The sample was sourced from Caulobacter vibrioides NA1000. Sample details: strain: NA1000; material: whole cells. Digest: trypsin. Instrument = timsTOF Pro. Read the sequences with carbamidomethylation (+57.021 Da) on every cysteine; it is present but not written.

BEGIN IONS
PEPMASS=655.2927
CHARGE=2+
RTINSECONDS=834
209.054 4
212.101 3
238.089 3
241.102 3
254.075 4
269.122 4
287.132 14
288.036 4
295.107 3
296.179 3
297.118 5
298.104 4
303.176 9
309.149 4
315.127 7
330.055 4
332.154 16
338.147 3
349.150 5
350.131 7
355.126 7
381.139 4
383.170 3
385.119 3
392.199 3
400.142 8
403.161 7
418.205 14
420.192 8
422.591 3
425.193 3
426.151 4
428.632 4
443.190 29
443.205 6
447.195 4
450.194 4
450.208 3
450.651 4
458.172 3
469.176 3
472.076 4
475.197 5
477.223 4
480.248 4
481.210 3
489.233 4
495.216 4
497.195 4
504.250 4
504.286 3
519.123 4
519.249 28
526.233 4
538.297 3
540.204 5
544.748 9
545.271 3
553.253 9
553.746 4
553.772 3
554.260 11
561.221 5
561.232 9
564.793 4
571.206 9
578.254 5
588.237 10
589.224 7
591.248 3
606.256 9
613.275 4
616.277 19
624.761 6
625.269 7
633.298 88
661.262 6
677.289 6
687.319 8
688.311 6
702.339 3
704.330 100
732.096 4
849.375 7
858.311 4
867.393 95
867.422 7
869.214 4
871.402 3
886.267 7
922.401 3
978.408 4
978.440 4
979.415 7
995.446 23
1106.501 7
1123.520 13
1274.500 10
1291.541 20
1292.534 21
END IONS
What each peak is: y3+ (303.18), y4+ (418.21), y5+ (519.25), y6+ (633.30), y7+ (704.33), y8+ (867.39), y9+ (995.45), y10+ (1123.52), b3+ (315.13), b4+ (443.19), b5+ (606.26), b6+ (677.29), y6-NH3+ (616.28), y7-NH3+ (687.32), y8-H2O+ (849.38), y8-H2O++ (425.19), y9-NH3+ (978.44), y9-H2O++ (489.23), y10-NH3+ (1106.50), y10-H2O++ (553.25), y10-NH3++ (553.75), b3-H2O+ (297.12), b3-NH3+ (298.10), b5-H2O+ (588.24), b5-NH3+ (589.22), a3+ (287.13), a5+ (578.25), internal YAN (349.15), internal YANT (450.19)
Possible peptides:
* ADQQYANTDAGR (confident, 99%)
Modified residues: none
Formula: C52H80N18O22
Intensity explained: 59%
Cleavages seen: 8 of 11
Protein: DUF885 domain-containing protein (CCNA_02093, A0A0H3C9R8)
Species: Caulobacter vibrioides
Measured neutral mass: 1308.571 Da